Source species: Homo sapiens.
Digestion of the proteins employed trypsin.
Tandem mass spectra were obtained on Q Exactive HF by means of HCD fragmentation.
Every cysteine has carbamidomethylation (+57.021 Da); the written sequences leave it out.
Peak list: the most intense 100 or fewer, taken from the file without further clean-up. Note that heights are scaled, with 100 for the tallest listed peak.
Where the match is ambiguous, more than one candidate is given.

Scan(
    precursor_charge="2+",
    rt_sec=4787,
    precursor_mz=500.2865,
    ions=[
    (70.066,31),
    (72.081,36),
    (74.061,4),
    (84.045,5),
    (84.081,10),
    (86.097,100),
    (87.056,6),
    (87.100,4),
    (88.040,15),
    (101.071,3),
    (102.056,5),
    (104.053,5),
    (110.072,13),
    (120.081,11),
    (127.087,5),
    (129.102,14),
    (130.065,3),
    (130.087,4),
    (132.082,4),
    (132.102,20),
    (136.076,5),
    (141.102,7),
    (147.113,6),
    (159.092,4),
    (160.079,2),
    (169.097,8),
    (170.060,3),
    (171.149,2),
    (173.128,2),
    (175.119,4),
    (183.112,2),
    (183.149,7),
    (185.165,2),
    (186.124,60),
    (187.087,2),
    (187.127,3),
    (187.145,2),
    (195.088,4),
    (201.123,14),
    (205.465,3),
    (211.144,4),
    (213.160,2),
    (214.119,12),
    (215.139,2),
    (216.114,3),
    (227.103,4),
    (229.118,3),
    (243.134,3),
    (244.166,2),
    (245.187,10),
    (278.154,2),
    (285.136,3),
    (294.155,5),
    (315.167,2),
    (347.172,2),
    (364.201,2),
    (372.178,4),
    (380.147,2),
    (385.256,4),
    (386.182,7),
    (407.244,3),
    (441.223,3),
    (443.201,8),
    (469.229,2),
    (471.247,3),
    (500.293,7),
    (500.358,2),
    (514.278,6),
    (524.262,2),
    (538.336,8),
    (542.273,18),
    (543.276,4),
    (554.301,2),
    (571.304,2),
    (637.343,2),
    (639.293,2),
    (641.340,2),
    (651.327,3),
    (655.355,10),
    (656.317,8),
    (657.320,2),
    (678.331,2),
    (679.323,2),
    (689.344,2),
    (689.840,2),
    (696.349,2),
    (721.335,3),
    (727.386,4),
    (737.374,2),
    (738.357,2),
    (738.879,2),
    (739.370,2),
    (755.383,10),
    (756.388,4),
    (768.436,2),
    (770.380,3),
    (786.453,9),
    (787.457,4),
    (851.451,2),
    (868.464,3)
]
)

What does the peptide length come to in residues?
Peptide length = 9 residues.

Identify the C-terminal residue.
That is leucine or isoleucine (L/I).

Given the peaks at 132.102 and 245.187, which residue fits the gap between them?
The residue matching the gap of 113.085 is leucine or isoleucine (L/I), residue mass 113.084.

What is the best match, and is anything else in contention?
NVTFHGVLL (0.98)

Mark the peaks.
86.097 [immonium L/I], 186.124 [a2], 72.081 [immonium V], 132.102 [y1], 201.123 [internal VT], 110.072 [immonium H], 214.119 [b2], 120.081 [immonium F], 245.187 [y2], 755.383 [b7], 786.453 [y7], 656.317 [b6], 443.201 [internal TFHG], 538.336 [y5], 386.182 [internal TFH], 87.056 [a1], 294.155 [internal HGV], 74.061 [immonium T], 756.388 [b7 M+1], 195.088 [internal HG], 87.100 [immonium L/I M+1], 727.386 [a7], 787.457 [y7 M+1], 407.244 [internal HGVL], 187.127 [a2 M+1], 441.223 [internal FHGV], 868.464 [b8], 285.136 [internal FH], 185.165 [internal VL-CO], 639.293 [b6-NH3], 737.374 [b7-H2O], 173.128 [internal VT-CO], 657.320 [b6 M+1], 738.357 [b7-NH3], 183.112 [internal VT-H2O], 213.160 [internal VL], 768.436 [y7-H2O], 315.167 [b3]

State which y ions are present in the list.
y1, y2, y5 and y7.

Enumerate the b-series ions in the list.
b2, b3, b6, b7 and b8.

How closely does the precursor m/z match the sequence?
The calculated m/z comes out at 500.2847, for an error of +3.5 ppm.

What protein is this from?
Fatty acid synthase (FASN, P49327), residues 1788 to 1796.